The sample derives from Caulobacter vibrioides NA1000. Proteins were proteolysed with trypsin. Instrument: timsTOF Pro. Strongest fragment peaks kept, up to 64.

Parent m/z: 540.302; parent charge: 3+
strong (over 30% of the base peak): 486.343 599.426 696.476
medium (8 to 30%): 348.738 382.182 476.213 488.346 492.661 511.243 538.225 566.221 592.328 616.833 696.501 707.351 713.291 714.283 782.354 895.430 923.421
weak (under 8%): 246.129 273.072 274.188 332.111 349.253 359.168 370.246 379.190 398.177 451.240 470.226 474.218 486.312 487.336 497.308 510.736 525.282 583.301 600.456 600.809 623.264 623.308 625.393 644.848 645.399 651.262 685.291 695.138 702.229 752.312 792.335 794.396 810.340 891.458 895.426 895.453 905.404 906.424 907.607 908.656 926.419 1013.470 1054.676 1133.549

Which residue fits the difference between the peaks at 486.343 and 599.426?
The gap is 113.083, which matches leucine or isoleucine (L/I), residue mass 113.084.

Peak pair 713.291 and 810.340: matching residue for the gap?
Taking the difference yields 97.049, in agreement with proline (P), residue mass 97.053.

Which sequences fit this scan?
{"SEDPHFPIPIVIVR": "99%"}

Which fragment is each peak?
696.48 (y6) | 486.34 (y4) | 599.43 (y5) | 592.33 (internal PHFPI) | 713.29 (b6) | 895.43 (a8) | 566.22 (b5) | 538.23 (a5) | 923.42 (b8) | 348.74 (y6++) | 810.34 (b7) | 510.74 (b9++) | 332.11 (b3) | 274.19 (y2) | 685.29 (a6) | 792.34 (b7-H2O) | 905.40 (b8-H2O) | 1133.55 (b10) | 370.25 (y3-NH3)

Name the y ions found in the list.
y2, y4, y5 and y6.